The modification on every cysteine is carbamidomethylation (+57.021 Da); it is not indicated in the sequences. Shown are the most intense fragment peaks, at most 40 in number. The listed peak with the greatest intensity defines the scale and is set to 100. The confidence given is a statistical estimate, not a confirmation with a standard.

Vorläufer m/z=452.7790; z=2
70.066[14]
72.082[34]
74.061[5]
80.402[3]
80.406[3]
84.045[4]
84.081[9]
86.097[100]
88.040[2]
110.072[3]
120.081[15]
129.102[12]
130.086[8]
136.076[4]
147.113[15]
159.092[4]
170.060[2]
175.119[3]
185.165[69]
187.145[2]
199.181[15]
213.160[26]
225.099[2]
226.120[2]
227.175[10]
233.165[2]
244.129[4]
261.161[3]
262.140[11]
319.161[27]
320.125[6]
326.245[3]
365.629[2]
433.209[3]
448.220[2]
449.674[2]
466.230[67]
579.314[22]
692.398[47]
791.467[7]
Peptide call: LVLIFGDK, probability 0.99
Molecular formula: C44H73N9O11; Error: +0.5 ppm; Share of listed intensity explained: 90%; Backbone bonds with an ion: 7 of 7; Residues the ladder does not order: none
Annotated peaks:
70.066[14] [none]
72.082[34] [imm V]
74.061[5] [none]
80.402[3] [none]
80.406[3] [none]
84.045[4] [none]
84.081[9] [imm K-NH3]
86.097[100] [imm L/I]
88.040[2] [imm D]
110.072[3] [none]
120.081[15] [imm F]
129.102[12] [y1-H2O]
130.086[8] [y1-NH3]
136.076[4] [none]
147.113[15] [y1]
159.092[4] [none]
170.060[2] [none]
175.119[3] [none]
185.165[69] [a2]
187.145[2] [none]
199.181[15] [int. LI-CO]
213.160[26] [b2]
225.099[2] [none]
226.120[2] [none]
227.175[10] [int. LI]
233.165[2] [int. IF-CO]
244.129[4] [y2-H2O]
261.161[3] [int. IF]
262.140[11] [y2]
319.161[27] [y3]
320.125[6] [int. FGD]
326.245[3] [b3]
365.629[2] [none]
433.209[3] [int. IFGD]
448.220[2] [y4-H2O]
449.674[2] [none]
466.230[67] [y4]
579.314[22] [y5]
692.398[47] [y6]
791.467[7] [y7]

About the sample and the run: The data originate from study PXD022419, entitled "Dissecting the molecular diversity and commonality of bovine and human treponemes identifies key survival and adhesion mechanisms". Experimental condition: organism: Treponema phagedenis; material: cell pellet. Enzymatic digestion was performed using trypsin. These spectra were measured on Q Exactive.